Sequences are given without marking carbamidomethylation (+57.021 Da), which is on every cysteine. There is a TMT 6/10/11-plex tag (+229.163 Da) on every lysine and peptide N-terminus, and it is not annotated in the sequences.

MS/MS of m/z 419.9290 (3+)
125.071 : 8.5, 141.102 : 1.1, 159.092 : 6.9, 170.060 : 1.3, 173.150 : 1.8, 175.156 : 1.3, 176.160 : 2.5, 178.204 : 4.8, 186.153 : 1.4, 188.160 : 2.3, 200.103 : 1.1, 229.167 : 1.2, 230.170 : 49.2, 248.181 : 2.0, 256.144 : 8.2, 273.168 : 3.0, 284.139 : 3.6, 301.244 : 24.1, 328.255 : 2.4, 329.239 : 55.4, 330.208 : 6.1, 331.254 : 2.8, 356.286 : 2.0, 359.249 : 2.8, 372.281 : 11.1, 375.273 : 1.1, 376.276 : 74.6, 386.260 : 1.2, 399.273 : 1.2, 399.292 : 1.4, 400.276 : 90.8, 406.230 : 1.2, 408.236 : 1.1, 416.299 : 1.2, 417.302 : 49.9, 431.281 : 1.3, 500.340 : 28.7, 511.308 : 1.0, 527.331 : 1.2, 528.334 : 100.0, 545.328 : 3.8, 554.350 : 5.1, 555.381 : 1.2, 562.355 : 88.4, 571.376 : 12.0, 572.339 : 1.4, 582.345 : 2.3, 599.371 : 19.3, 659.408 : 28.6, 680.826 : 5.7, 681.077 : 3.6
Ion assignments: 376.276: y_1; 562.355: y_2; 659.408: y_3; 330.208: y_3++; 329.239: b_1; 400.276: b_2; 528.334: b_3; 599.371: b_4; 359.249: y_1-NH3; 545.328: y_2-NH3; 273.168: y_2-NH3++; 511.308: b_3-NH3; 582.345: b_4-NH3; 301.244: a_1; 372.281: a_2; 500.340: a_3; 571.376: a_4; 200.103: AQ internal; 256.144: PW-CO internal; 284.139: PW internal; 159.092: immonium W; 230.170: intact tag
Suggested sequence: VAQAPWK 0.99
Mods: only the fixed ones; Intensity explained: 85%; Species: Mus musculus; Measured neutral mass: 1256.765 Da; Residues the ladder does not order: none

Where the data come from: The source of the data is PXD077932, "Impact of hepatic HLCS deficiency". Species of origin: Mus musculus. Sample details: run type: fraction series; material: liver; genotype: Hlcs floxed; time: 24 h fasted; tmt mix: eGFP-injected control and iCre-injected Hlcs liver knockout; fraction: 12. Enzymatic digestion was performed using trypsin. Instrument and fragmentation method: Orbitrap Fusion Lumos, HCD.